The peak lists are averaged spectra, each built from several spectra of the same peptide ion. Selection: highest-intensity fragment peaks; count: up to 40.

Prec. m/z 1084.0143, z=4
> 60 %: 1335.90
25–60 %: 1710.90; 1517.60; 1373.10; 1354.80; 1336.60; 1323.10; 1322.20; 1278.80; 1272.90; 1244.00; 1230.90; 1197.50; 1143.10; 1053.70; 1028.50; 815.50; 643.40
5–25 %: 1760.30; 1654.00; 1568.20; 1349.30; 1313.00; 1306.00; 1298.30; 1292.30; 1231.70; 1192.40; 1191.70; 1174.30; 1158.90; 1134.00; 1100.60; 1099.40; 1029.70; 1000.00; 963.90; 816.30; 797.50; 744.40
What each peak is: y7 = 643.40 | y8 = 744.40 | y9-18 = 797.50 | y9 = 815.50 | y12 = 1028.50 | y12+i = 1029.70 | y13 = 1099.40 | y13+i = 1100.60 | b21-17(2+) or b21-18(2+) = 1134.00 | b23(2+) = 1272.90 | y39(3+) = 1306.00 | b24(2+) = 1322.20 | b25(2+) = 1373.10 | b16 = 1710.90 | b34(2+) = 1760.30
Possible identities:
1. GDFVM(+15.99)FEGAQGTLLDIDHGTYPYVTSSNTTAGGVATGSGLGPR, toss-up

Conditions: The biological source of the sample is Escherichia coli. Acquired with CID fragmentation. Fragment m/z values are accurate only to about 0.5.